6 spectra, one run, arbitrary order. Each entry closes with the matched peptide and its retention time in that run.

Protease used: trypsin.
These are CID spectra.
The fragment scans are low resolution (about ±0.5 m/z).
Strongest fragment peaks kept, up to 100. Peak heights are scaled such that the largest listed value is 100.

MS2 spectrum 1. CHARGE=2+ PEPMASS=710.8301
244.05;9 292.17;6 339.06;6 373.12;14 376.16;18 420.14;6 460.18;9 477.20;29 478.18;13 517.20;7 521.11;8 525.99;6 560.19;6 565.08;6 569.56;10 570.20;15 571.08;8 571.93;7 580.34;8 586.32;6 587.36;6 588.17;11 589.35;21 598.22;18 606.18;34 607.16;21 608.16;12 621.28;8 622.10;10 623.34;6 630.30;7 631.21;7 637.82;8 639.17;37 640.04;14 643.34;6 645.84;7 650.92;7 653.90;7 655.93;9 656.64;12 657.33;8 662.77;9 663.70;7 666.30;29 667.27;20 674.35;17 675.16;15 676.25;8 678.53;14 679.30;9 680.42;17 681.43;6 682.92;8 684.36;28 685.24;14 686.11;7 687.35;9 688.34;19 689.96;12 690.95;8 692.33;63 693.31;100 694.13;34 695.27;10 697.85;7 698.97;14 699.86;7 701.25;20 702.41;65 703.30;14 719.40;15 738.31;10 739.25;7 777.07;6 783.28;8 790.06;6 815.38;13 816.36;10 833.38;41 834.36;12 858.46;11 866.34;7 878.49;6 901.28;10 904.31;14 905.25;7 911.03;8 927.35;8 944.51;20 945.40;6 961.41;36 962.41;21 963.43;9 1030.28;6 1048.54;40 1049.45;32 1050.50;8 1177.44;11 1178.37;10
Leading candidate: SGVESGANLETGGDK 0.99
Identified fragments: 244.05 b3, 373.12 b4, 376.16 y4, 460.18 b5, 477.20 y5, 478.18 y5 isotope, 517.20 b6, 570.20 b7-18, 571.08 b7-18 isotope, 588.17 b7, 606.18 y6, 639.17 y13^2, 684.36 b8-18, 719.40 y7, 815.38 b9, 833.38 y8, 834.36 y8 isotope, 904.31 y9, 905.25 y9 isotope, 927.35 b10-17, 944.51 b10, 945.40 b10 isotope, 961.41 y10, 962.41 y10 isotope, 1048.54 y11, 1049.45 y11 isotope, 1177.44 y12, 1178.37 y12 isotope
tR = 24.6 min

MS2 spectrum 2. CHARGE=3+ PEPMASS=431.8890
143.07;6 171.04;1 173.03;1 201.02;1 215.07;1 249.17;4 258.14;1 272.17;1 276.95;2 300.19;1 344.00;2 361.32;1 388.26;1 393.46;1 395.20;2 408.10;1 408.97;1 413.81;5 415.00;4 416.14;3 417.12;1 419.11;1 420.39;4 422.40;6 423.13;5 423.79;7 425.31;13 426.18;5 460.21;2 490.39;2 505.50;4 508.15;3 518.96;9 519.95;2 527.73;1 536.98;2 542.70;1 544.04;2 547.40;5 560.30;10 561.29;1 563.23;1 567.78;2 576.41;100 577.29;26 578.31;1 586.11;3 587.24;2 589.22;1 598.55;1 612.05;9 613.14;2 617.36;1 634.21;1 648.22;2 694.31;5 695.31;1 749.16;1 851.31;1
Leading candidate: AADGKPFVDVM(ox)K 0.99
Identified fragments: 143.07 b2, 425.31 b5-18, 426.18 b5-18 isotope, 508.15 y4, 518.96 y9^2, 576.41 y10^2, 612.05 y11^2
tR = 26.5 min

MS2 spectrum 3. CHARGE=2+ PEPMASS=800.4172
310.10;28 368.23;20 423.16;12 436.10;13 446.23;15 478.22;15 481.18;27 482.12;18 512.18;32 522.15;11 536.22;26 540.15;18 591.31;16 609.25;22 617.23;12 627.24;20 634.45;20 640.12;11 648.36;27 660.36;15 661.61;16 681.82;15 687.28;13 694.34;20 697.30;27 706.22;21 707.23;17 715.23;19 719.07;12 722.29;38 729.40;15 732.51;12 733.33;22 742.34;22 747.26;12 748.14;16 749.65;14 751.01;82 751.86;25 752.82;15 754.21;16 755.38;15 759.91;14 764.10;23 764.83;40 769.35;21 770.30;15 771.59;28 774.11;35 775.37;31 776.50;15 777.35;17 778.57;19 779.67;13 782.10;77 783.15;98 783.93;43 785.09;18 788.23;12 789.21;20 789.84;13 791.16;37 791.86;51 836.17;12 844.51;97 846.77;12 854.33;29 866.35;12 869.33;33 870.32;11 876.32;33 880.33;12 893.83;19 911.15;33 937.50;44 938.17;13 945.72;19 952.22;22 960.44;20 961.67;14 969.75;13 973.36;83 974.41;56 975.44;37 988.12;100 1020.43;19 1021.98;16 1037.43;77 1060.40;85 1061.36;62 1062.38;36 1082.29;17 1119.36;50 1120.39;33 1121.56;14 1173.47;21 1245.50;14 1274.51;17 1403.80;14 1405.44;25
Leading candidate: VPETLSPEVLEQMK 0.99
Identified fragments: 522.15 b5-18, 540.15 b5, 609.25 b6-18, 627.24 b6, 648.36 y5, 706.22 b7-18, 747.26 y6, 751.01 y13^2, 791.16 precursor-18^2, 876.32 y7, 952.22 b9, 973.36 y8, 974.41 y8 isotope, 1060.40 y9, 1061.36 y9 isotope, 1173.47 y10, 1274.51 y11, 1403.80 y12
tR = 59.2 min

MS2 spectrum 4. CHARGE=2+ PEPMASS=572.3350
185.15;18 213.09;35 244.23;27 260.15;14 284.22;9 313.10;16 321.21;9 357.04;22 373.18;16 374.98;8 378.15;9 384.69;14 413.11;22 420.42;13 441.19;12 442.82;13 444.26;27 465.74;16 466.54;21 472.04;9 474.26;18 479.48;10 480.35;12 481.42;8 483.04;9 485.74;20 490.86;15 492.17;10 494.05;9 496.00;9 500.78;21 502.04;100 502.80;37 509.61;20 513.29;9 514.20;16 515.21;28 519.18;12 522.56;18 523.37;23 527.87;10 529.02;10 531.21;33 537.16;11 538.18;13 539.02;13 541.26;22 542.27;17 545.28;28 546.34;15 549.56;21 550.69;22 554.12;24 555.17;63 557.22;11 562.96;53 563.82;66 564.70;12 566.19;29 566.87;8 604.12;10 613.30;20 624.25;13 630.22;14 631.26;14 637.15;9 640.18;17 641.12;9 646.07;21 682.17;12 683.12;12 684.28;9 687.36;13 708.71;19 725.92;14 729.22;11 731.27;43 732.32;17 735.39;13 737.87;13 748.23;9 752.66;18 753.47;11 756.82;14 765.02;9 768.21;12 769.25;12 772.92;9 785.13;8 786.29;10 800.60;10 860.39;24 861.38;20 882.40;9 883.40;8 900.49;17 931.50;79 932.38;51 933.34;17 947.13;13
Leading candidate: VLAETVSSLPK 0.99
Identified fragments: 185.15 a2, 213.09 b2, 244.23 y2, 284.22 b3, 357.04 y3, 413.11 b4, 444.26 y4, 514.20 b5, 531.21 y5, 562.96 precursor-18^2, 613.30 b6, 630.22 y6, 731.27 y7, 732.32 y7 isotope, 860.39 y8, 882.40 b9-18, 900.49 b9, 931.50 y9, 932.38 y9 isotope
tR = 39.3 min

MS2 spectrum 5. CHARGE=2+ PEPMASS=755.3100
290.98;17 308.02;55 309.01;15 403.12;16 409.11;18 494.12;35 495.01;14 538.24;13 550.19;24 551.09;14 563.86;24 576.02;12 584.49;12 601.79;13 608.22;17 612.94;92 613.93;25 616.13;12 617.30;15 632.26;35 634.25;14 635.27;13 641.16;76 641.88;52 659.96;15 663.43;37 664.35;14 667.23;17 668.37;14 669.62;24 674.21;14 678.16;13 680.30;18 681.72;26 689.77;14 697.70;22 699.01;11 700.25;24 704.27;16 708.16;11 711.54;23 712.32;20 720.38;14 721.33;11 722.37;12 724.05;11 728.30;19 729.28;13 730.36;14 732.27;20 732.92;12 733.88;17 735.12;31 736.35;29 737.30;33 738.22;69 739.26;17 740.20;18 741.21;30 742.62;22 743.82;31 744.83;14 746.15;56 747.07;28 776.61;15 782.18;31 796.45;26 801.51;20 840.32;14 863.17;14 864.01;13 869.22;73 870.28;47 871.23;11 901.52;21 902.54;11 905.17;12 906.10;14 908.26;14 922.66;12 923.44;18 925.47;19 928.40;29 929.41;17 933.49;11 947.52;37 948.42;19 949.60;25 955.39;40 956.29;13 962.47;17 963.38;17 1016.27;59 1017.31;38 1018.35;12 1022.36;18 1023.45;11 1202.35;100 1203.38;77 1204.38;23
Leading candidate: FC(cam)WFSDEEFSR 0.99
Identified fragments: 308.02 b2, 409.11 y3, 494.12 b3, 495.01 b3 isotope, 538.24 y4, 601.79 y9^2, 641.16 b4, 667.23 y5, 746.15 precursor-18^2, 782.18 y6, 869.22 y7, 870.28 y7 isotope, 1016.27 y8, 1017.31 y8 isotope, 1202.35 y9, 1203.38 y9 isotope
tR = 66.8 min

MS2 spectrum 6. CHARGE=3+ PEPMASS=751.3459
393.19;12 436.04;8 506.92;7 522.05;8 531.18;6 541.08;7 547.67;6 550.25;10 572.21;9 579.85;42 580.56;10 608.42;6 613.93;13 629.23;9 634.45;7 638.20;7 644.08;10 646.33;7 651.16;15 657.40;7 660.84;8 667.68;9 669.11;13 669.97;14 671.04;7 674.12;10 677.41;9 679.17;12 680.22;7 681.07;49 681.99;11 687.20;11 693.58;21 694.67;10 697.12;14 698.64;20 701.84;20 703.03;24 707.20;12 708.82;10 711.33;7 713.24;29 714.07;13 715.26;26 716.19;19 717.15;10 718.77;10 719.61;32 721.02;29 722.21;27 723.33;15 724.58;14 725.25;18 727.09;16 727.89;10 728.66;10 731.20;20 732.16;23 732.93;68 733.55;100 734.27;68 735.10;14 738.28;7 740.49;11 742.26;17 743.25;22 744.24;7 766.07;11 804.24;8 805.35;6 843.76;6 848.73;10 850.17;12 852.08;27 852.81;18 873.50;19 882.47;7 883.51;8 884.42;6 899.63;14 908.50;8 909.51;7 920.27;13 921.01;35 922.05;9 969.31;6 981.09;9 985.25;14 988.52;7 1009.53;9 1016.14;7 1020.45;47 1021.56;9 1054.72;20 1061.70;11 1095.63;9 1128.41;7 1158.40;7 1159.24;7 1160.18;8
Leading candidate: VLAEHGDKPFPEQC(cam)AHC(cam)EK 0.99
Identified fragments: 436.04 y3 or y10^3, 550.25 b5, 579.85 y9^2, 660.84 b12^2, 681.07 y17^3, 701.84 y11^2, 766.07 y12^2, 804.24 y6, 852.08 y14^2, 985.25 y16^2, 1020.45 y17^2, 1158.40 y9
tR = 22.8 min